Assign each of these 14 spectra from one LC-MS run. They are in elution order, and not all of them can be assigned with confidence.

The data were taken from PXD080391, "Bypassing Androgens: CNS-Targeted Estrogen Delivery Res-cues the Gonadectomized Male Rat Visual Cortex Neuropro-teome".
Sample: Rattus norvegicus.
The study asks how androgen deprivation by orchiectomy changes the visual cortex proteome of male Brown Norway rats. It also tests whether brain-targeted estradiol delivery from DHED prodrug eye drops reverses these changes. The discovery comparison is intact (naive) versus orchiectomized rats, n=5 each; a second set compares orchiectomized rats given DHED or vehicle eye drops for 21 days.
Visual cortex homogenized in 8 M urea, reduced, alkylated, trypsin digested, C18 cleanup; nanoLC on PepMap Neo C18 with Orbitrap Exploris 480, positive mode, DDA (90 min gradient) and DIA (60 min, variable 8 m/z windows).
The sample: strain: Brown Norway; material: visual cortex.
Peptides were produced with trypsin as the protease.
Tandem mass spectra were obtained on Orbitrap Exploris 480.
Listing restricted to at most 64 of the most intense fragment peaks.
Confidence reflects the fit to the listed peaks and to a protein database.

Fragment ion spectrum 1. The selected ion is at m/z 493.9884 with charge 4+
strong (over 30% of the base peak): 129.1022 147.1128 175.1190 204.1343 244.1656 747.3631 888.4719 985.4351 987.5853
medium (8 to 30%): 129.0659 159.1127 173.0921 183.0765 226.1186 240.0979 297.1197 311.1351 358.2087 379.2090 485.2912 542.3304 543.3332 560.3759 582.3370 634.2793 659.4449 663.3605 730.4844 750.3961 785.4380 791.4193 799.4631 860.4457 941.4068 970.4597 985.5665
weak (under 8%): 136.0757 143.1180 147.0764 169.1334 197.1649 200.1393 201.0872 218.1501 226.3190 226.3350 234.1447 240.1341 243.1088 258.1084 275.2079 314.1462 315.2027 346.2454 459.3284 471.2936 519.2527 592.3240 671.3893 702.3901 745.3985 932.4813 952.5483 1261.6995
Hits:
1. HSGN[Deamidated]GKEGSSVTEAAKEQR, probability 0.25
Identified fragments: y1 (175.12) | y6 (702.39) | y8 (932.48)

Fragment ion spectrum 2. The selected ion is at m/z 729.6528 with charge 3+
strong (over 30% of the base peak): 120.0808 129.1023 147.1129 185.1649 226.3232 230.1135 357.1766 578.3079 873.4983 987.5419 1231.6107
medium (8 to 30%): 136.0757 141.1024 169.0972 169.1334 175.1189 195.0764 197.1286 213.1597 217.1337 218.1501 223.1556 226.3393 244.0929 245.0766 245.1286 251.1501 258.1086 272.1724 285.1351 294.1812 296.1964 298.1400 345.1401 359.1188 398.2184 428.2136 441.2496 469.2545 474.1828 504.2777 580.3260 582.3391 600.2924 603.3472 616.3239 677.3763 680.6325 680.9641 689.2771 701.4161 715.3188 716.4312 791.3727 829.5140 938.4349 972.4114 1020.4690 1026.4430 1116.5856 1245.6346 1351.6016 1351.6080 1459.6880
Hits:
1. FPAEDEFPDLSSHN[Deamidated]NHMAK, probability 0.85
Mods: deamidation on N14
Molecular formula: C95H135N25O33S
Calculated monoisotopic mass: 2185.9375 Da
Bond coverage: 9 of 18
Species: Rattus norvegicus
Order not fixed by the main ion series: A3-E6, P8-L10, S11-H13, N15-M17
Identified fragments: y1-H2O (129.10) | immonium F (120.08) | y1 (147.11) | a2 (217.13) | y12 (1351.61) | y6 (715.32) | b2 (245.13) | y5 (600.29) | y2 (218.15) | y18+++ iso1 (680.96) | y9 (1026.44) | b6 (689.28) | y18+++ (680.63)

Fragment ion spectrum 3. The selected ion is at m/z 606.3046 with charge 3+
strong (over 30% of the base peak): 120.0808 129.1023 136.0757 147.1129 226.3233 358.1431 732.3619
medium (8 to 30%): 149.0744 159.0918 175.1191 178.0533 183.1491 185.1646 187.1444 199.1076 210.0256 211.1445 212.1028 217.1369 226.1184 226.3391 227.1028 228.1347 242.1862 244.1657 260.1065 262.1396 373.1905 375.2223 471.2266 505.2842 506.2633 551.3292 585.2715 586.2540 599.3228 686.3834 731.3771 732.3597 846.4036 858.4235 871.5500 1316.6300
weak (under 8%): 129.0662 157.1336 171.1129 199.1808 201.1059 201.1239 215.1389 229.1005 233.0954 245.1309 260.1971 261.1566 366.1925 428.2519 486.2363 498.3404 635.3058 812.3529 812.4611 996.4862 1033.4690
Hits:
1. MQLKPMEINPEMLN[Deamidated]K, probability 0.98
Mods: deamidation on N14
Molecular formula: C78H133N19O24S3
Calculated monoisotopic mass: 1815.8933 Da
Bond coverage: 11 of 14
Species: Rattus norvegicus
Order not fixed by the main ion series: M1-Q2, P5-E7
Identified fragments: y1-H2O (129.10) | y1 (147.11) | b2 (260.11) | b7 (858.42) | y6 (732.36) | y7 (846.40) | y11 (1316.63) | y4 (506.26) | y2 (262.14) | b3 (373.19) | y3 (375.22) | y5 (635.31)

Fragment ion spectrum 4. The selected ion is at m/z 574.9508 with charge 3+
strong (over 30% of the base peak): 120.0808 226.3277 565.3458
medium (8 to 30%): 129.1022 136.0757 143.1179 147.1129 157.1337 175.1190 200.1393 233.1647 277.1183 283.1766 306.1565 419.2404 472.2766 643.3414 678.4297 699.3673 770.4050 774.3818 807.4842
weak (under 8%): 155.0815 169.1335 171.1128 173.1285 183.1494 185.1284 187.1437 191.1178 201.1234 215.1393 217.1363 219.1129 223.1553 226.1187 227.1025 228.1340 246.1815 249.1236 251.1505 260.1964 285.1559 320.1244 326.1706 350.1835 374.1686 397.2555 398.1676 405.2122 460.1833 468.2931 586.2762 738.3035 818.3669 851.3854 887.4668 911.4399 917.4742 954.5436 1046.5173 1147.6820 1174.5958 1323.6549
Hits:
1. FGDLSSASAIMGNPQ[Deamidated]VK, probability 0.85
Mods: deamidation on Q15
Molecular formula: C74H119N19O26S
Calculated monoisotopic mass: 1721.8294 Da
Bond coverage: 7 of 16
Species: Rattus norvegicus
Order not fixed by the main ion series: F1-D3, L4-A9, G12-N13, P14-Q15
Identified fragments: immonium F (120.08) | y7 (774.38) | y1-H2O (129.10) | y6 (643.34) | y4 (472.28) | y1 (147.11) | b3 (320.12) | y2 (246.18) | y8 (887.47) | int. PQ[Deamidated]V (326.17) | int. GNPQ[Deamidated] (398.17) | b9-H2O (818.37)

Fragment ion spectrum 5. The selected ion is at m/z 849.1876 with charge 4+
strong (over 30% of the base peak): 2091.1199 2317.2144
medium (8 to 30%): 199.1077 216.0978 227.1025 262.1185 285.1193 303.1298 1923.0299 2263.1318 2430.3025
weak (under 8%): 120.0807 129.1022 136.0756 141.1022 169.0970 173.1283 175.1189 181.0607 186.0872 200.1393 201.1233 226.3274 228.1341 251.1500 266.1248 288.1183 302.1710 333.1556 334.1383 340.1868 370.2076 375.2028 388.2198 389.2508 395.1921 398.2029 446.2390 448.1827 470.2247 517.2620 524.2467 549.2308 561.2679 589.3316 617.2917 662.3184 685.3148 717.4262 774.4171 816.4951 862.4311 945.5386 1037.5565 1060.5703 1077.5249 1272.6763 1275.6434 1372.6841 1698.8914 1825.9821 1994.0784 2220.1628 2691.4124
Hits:
1. SQSLTN[Deamidated]AFNLPEPAPPRPSLSQDEVKAETIR, probability 0.90
Mods: deamidation on N6
Molecular formula: C147H237N41O51
Calculated monoisotopic mass: 3392.7212 Da
Bond coverage: 20 of 30
Species: Rattus norvegicus
Order not fixed by the main ion series: S1-Q2, L4-T5, N6-A7, P16-L20, S21-Q22, A27-E28, T29-I30
Identified fragments: y21 (2317.21) | y19 (2091.12) | b2 (216.10) | y17 (1923.03) | b3-H2O (285.12) | int. PE (227.10) | b3 (303.13) | int. FN (262.12) | y22 (2430.30) | int. PE-CO (199.11) | y20 (2220.16) | immonium F (120.08) | y23++ (1272.68) | int. KA (200.14) | y1 (175.12) | int. SL-CO (173.13) | b4-H2O (398.20) | y6 (717.43) | int. AFN (333.16) | y5 (589.33) | y8 (945.54) | int. SL (201.12) | int. TN[Deamidated]A (288.12) | int. PEPA (395.19) | y18 (1994.08) | int. N[Deamidated]AFN (448.18) | y19-NH3++ (1037.56) | int. NL (228.13) | b7-H2O (685.31) | y7 (816.50) | int. PA (169.10) | int. N[Deamidated]AF (334.14) | y24 (2691.41) | int. PA-CO (141.10) | b10 (1077.52) | int. SLT (302.17) | y3 (389.25) | int. FNL (375.20) | y16 (1825.98) | y11 (1275.64) | int. AFNL (446.24) | y9 (1060.57) | b5 (517.26) | int. LPE (340.19)

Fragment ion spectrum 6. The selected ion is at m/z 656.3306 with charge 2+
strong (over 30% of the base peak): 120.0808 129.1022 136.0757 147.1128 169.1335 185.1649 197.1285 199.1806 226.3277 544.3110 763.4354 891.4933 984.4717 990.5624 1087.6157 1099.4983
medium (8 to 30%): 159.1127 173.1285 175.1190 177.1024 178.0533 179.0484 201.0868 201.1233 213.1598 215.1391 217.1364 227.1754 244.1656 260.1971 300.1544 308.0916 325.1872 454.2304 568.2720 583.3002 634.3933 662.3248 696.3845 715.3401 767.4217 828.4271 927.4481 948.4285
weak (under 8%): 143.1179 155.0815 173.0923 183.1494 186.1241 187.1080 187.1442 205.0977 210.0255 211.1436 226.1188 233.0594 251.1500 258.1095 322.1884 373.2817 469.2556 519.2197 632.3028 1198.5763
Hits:
1. LVN[Deamidated]GC[Carbamidomethyl]ALNFFR, probability 0.99
Mods: deamidation on N3 and carbamidomethylation on C5
Molecular formula: C59H90N16O16S
Calculated monoisotopic mass: 1310.6441 Da
Bond coverage: 10 of 10
Species: Rattus norvegicus
Order not fixed by the main ion series: none
Identified fragments: y9 (1099.50) | immonium F (120.08) | a2 (185.16) | y8 (984.47) | y1 (175.12) | y6 (767.42) | b2 (213.16) | y5 (696.38) | y4 (583.30) | y7 (927.45) | y10 (1198.58) | y2 (322.19) | y3 (469.26)

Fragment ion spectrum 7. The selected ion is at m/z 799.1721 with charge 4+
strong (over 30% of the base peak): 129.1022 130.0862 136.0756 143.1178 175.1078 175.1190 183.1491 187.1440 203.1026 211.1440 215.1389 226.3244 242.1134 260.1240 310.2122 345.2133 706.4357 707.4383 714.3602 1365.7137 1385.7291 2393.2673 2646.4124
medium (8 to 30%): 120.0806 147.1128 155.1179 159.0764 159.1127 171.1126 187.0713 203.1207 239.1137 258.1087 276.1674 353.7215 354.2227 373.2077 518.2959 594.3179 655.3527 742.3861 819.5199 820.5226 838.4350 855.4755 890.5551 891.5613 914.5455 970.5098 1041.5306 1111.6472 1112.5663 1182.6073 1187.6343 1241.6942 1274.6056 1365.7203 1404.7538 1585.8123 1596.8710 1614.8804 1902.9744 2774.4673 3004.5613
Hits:
1. LTQDSRM[Oxidation]ESPIPILPLPTPDSETEKLIR selected as M+1, probability 0.50
2. LTQ[Deamidated]DSRM[Oxidation]ESPIPILPLPTPDSETEKLIR, probability 0.10
The 1 Da shift has two readings: isotope or deamidation.
Identified fragments, assuming the first: y12 (1385.73) | a2 (187.14) | b2 (215.14) | y1 (175.12) | y10++ (594.32) | b11 (1274.61) | y10 (1187.63)

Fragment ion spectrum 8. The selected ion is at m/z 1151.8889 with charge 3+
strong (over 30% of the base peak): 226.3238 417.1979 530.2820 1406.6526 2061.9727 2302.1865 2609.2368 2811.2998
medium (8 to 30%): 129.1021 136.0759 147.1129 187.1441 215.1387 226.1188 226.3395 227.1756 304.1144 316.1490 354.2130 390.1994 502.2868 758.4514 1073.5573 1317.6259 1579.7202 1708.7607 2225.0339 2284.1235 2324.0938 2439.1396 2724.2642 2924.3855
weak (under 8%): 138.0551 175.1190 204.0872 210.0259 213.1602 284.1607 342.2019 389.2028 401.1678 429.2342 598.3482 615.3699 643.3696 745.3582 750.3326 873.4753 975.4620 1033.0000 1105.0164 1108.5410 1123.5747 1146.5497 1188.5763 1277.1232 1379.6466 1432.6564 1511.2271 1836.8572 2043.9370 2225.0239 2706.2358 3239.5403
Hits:
1. ITSDLLSN[Deamidated]GIDVYPQKEFDEDAEDRLVNEK, probability 0.95
Mods: deamidation on N8
Molecular formula: C149H233N37O57
Calculated monoisotopic mass: 3452.6471 Da
Bond coverage: 21 of 29
Order not fixed by the main ion series: I1-T2, S3-D4, G9-I10, P14-Q15, A22-E23, R25-V27, N28-E29
Identified fragments: y17 (2061.97) | b4 (417.20) | y24 (2811.30) | b5 (530.28) | y22 (2609.24) | b2 (215.14) | int. TSD (304.11) | a2 (187.14) | y23 (2724.26) | y9 (1073.56) | y18 (2225.03) | a5 (502.29) | y11 (1317.63) | int. SDL (316.15) | y6 (758.45) | y1-H2O (129.10) | y25 (2924.39) | y19 (2324.09) | int. PQK (354.21) | y14 (1708.76) | int. PQ (226.12) | y20 (2439.14) | int. LL (227.18) | y13 (1579.72) | immonium Y (136.08) | y3 (390.20) | y1 (147.11) | b3-H2O (284.16) | int. SDLL (429.23) | y23-H2O (2706.24) | y28 (3239.54) | y15 (1836.86) | b6 (643.37) | int. DLL (342.20) | int. N[Deamidated]GID (401.17) | y12 (1432.66) | a6 (615.37) | a4 (389.20) | int. LV (213.16) | y7 (873.48) | y10 (1188.58)

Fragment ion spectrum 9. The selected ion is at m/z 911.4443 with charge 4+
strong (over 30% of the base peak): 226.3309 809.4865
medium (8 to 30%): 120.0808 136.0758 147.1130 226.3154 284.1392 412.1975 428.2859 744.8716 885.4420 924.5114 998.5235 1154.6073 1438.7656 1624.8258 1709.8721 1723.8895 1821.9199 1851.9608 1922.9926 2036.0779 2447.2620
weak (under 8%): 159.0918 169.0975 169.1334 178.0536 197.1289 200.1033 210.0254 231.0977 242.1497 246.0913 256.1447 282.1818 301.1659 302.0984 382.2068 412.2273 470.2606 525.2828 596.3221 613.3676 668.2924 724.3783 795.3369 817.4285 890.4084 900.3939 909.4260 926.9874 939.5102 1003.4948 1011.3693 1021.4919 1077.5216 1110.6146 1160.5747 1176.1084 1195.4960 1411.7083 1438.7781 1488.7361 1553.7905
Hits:
1. MNEETGADYLAPWQLAQVADGGGLGVIEESKHQK selected as M+1, probability 0.90
Mods: none
Molecular formula: C158H245N43O54S
Calculated monoisotopic mass: 3640.7468 Da
Bond coverage: 15 of 33
Order not fixed by the main ion series: M1-N2, E3-Y9, L10-A11, P12-Q14, G21-L24, G25-V26, E28-K31, H32-Q33
Identified fragments: y16 (1624.83) | int. PWQ (412.20) | y17 (1723.89) | immonium Y (136.08) | y19 (1922.99) | y14 (1438.77) | y8 (998.52) | y18 (1851.96) | y7 (885.44) | y1 (147.11) | y23 (2447.26) | y10 (1154.61) | y20 (2036.08) | int. PWQL (525.28) | int. PWQLAQ (724.38) | b9 (1011.37) | y3 (412.23) | y15 (1553.79) | int. PWQLA (596.32) | b11 (1195.50) | int. LAP (282.18) | immonium W (159.09) | b2 (246.09)

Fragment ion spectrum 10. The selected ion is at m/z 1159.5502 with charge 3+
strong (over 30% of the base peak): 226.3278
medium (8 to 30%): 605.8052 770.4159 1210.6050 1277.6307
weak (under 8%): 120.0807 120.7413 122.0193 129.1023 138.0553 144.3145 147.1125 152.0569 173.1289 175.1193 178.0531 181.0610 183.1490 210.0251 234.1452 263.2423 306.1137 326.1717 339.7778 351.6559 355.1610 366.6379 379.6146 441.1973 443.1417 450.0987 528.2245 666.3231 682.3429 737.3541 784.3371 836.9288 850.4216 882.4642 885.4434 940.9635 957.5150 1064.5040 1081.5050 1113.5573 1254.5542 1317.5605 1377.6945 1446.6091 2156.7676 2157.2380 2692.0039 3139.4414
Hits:
1. GSSLSIHSLPSGPSSPFSTDEQPVASWAQSFER selected as M+1, probability 0.55
Identified fragments: y11 (1277.63) | y9 (1081.51) | b9 (882.46) | y5 (666.32) | y6 (737.35) | b7 (682.34) | immonium F (120.08) | y1 (175.12)

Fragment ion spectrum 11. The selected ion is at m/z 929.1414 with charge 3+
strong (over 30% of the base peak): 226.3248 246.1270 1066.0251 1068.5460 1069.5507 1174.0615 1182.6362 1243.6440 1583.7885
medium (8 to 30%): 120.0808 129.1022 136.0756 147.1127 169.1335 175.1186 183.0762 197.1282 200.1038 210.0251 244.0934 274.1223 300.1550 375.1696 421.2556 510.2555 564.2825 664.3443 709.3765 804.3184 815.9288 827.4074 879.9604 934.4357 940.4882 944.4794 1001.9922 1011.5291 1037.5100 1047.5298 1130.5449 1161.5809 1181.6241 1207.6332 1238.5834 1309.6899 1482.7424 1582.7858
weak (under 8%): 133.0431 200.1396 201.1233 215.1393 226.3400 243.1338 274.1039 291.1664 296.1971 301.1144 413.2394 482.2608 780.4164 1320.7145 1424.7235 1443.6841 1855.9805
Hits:
1. LGELNIGMDSLGNEVPVLNQQC[Carbamidomethyl]LGSK, probability 0.90
Mods: carbamidomethylation on C22
Molecular formula: C117H197N33O41S2
Calculated monoisotopic mass: 2784.3786 Da
Bond coverage: 9 of 25
Species: Rattus norvegicus
Order not fixed by the main ion series: L1-E3, N5-E14, P16-V17, N19-Q21, C22-L23, G24-S25
Identified fragments: y11 (1243.64) | y1-H2O (129.10) | y9 (1047.53) | y8 (934.44) | b3 (300.16) | y1 (147.11) | y5 (564.28) | b5-NH3 (510.26) | immonium C(cam) (133.04) | y3 (291.17) | b4 (413.24) | b14 (1443.68)

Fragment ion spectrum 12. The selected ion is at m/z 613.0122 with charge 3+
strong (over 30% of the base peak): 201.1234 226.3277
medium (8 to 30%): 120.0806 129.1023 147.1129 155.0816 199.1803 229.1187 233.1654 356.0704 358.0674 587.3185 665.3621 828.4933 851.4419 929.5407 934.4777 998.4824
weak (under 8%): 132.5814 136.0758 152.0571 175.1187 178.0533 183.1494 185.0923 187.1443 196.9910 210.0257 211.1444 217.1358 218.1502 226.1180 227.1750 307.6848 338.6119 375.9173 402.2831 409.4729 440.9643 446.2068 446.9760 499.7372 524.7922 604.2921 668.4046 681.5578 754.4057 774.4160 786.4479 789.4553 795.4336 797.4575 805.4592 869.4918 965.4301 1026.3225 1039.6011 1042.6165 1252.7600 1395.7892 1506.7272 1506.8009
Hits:
1. N[Deamidated]LVNKEVLHMLVDLAK, probability 0.80
Identified fragments: a2 (201.12) | y1-H2O (129.10) | y1 (147.11) | b2 (229.12) | y7 (789.46) | b9++ (524.79) | y2 (218.15) | y9 (1039.60) | b13 (1506.80)

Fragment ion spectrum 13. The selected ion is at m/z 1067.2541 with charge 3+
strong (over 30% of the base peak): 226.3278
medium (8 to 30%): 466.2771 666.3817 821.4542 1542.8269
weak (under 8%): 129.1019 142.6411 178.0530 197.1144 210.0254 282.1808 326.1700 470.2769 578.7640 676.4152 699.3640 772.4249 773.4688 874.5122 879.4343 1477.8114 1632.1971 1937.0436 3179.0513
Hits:
1. LQDPLVPIAAPM[Oxidation]PPSIPQSNLETPPLPPPR selected as M+1, probability 0.60
Identified fragments: b6 (666.38) | y4 (466.28) | y14 (1542.83) | y7 (773.47) | y18 (1937.04) | y6 (676.42) | y8 (874.51) | int. PIA (282.18) | int. DPL (326.17)

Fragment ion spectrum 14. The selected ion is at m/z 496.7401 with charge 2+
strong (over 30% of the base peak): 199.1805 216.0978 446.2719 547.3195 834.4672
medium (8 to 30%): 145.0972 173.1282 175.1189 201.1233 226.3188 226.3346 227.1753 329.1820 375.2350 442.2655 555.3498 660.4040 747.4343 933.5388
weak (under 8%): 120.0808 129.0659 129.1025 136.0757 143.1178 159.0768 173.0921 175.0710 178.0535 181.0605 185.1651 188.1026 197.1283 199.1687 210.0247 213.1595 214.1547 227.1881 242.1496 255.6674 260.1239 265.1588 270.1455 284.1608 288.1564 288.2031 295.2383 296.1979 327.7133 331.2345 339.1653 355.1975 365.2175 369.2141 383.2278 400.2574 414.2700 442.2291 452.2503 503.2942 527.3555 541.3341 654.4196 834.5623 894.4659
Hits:
1. QSN[Deamidated]SEASLR, probability 0.50
2. QSNSEASLR selected as M+1, probability 0.35
The 1 Da shift has two readings: isotope or deamidation.
Species: Rattus norvegicus
Identified fragments, assuming the first: b2 (216.10) | y4 (446.27) | y1 (175.12) | y3 (375.24) | y2 (288.20) | a2 (188.10)